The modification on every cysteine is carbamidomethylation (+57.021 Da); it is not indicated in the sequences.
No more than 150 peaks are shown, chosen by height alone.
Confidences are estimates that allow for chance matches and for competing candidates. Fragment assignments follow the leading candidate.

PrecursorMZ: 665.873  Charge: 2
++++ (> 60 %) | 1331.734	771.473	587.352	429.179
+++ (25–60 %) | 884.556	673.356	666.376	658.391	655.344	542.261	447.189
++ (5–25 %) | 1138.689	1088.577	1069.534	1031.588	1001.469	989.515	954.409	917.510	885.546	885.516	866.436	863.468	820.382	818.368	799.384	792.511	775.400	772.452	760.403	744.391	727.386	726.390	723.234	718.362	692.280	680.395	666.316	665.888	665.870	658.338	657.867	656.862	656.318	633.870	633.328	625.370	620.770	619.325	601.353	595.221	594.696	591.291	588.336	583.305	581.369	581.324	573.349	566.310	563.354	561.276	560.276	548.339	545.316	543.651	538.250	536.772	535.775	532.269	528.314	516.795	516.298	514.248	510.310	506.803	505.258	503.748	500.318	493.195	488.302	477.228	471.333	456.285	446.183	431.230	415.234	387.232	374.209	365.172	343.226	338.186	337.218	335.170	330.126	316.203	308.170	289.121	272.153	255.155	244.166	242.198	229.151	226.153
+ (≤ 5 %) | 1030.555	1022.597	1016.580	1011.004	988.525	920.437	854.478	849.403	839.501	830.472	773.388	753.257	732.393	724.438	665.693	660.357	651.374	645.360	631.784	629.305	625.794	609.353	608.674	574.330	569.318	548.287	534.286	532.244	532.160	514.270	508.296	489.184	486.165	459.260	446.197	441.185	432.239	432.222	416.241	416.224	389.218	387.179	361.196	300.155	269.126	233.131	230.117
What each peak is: y2-H2O = 226.153, y2 = 244.166, b3 = 300.155, y3 = 343.226, internal IM[Oxidation]I = 374.209, internal APFV = 415.234, internal APFV isotope = 416.241, b4-H2O = 429.179, internal GIM[Oxidation]I = 431.230, b4 = 447.189, y9^2 = 516.298, y9^2 isotope = 516.795, b5-H2O = 542.261, b5 = 560.276, y5 = 587.352, y11^2 = 601.353, parent-CH4SO^2 = 633.870, a6 = 645.360, b6-H2O = 655.344, parent-H2O^2 = 656.862, y6 = 658.391, parent^2 = 665.870, b6 = 673.356, b7-CH4SO = 680.395, b7-H2O = 726.390, b7 = 744.391, y7 = 771.473, y8 = 884.556, b9 = 988.525, y9 = 1031.588
Suggested sequence: EGIM[Oxidation]IIAPFVPK (confident, 99%)
Modified residues: oxidation on M4 | Monoisotopic mass: 1329.7366 Da | Explained intensity: 45% | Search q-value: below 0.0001 | From protein: Alkyl sulfatase and related hydrolase-like protein (Amuc_2022, B2UP61) | Position in protein: 107-118 | Species: Akkermansia muciniphila | Neutral mass: 1329.731 Da | Residues the ladder does not order: G2-I3, P8-F9, P11-K12

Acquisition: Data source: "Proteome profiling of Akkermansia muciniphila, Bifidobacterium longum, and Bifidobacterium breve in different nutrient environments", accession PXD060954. Sample organism: Akkermansia muciniphila ATCC BAA-835. Conditions of this sample: strain: ATCC BAA-835; treatment: monoculture; medium: BHI base medium; material: cell pellet; time: 24 h. The peptides come from proteins digested with trypsin. Data were collected on timsTOF Pro.